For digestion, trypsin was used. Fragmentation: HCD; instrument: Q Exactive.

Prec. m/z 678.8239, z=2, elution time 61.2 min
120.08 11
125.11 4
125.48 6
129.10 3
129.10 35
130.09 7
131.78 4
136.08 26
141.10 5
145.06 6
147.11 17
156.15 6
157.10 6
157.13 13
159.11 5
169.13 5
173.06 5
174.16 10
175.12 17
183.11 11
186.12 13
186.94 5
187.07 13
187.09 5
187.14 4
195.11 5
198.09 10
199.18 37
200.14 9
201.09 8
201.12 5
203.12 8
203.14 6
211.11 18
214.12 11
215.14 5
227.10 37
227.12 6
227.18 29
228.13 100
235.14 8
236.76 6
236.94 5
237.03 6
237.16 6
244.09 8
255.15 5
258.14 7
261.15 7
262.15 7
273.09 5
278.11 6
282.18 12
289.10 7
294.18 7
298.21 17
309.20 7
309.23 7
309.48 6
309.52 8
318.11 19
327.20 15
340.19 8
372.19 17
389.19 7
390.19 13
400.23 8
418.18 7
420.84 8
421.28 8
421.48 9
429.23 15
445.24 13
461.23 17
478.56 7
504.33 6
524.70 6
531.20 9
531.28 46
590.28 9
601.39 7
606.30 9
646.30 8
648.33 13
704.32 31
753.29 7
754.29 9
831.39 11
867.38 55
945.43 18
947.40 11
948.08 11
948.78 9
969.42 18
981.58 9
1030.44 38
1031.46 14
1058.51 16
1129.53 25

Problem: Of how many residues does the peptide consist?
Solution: Residue count: 12.

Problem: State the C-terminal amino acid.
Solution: Lysine, i.e. K.

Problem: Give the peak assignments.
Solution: y(1)-H2O 129.10, y(1)-NH3 130.09, immonium Y 136.08, y(1) 147.11, y(2)-H2O 186.12, a(2) 200.14, b(2)-NH3 211.11, b(2) 228.13, internal T[Formyl]GG 244.09, y(3) 261.15, b(3)-H2O 309.20, b(3) 327.20, y(4)-H2O 372.19, y(4) 390.19, y(5) 461.23, y(6) 590.28, y(7) 704.32, y(8) 867.38, y(9) 1030.44, y(10) 1129.53

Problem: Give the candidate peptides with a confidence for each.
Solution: INVYYNEAT[Formyl]GGK
Reliability: 90%
Next best: none